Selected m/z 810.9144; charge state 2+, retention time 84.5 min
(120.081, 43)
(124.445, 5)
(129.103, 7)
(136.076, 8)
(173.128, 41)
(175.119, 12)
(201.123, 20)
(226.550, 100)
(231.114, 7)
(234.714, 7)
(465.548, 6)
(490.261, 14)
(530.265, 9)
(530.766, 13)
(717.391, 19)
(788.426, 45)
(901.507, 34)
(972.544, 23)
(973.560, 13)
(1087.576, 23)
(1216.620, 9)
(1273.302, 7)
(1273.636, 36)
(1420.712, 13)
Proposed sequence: SLFGEDALANLSVER
P(correct): 99%
Modifications: none; Chemical formula: C70H113N19O25; Calculated monoisotopic mass: 1619.8155 Da; Precursor mass error: -0.8 ppm; Intensity explained: 65%; Bond coverage: 10 of 14; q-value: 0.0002; Measured neutral mass: 1619.814 Da; Stretches of unproven order: S1-L2, N10-L11, S12-E14
Interpreted peaks:
* 120.08 = Imm-F
* 173.13 = a2
* 175.12 = y1
* 201.12 = b2
* 490.26 = y4
* 717.39 = y6
* 788.43 = y7
* 901.51 = y8
* 972.54 = y9
* 1087.58 = y10
* 1216.62 = y11
* 1273.64 = y12
* 1420.71 = y13

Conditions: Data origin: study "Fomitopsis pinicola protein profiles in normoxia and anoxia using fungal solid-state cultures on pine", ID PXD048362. The sample was sourced from Fomitopsis pinicola. Protein cleavage by trypsin. Run on Orbitrap Exploris 480.